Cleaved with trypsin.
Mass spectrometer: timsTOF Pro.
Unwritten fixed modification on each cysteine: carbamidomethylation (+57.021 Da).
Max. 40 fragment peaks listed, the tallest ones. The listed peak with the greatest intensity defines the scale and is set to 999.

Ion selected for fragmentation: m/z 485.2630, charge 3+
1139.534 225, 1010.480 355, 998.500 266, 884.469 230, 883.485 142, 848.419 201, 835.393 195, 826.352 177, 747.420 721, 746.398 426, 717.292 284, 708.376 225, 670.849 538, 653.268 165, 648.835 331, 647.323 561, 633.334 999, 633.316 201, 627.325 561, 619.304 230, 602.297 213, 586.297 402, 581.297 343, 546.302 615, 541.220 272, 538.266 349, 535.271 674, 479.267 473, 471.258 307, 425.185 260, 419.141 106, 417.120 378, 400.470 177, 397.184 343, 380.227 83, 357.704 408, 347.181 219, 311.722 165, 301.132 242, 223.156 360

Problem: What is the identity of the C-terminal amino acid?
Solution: Alanine, written A.

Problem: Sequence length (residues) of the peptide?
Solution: Residues: 15.

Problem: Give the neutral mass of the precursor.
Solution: 1452.767 Da, the result of (m/z minus 1.00728) times 3.

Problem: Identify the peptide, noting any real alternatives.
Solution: LGITADHLSATAGRA, 99%

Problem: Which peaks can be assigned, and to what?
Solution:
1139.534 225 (?), 1010.480 355 (?), 998.500 266 (y10), 884.469 230 (?), 883.485 142 (y9), 848.419 201 (?), 835.393 195 (?), 826.352 177 (?), 747.420 721 (?), 746.398 426 (?), 717.292 284 (?), 708.376 225 (b7), 670.849 538 (y14²⁺), 653.268 165 (?), 648.835 331 (?), 647.323 561 (?), 633.334 999 (y7), 633.316 201 (?), 627.325 561 (?), 619.304 230 (?), 602.297 213 (?), 586.297 402 (?), 581.297 343 (?), 546.302 615 (y6), 541.220 272 (?), 538.266 349 (?), 535.271 674 (y11²⁺), 479.267 473 (prec-H2O³⁺), 471.258 307 (?), 425.185 260 (?), 419.141 106 (?), 417.120 378 (?), 400.470 177 (?), 397.184 343 (?), 380.227 83 (?), 357.704 408 (?), 347.181 219 (?), 311.722 165 (?), 301.132 242 (?), 223.156 360 (?)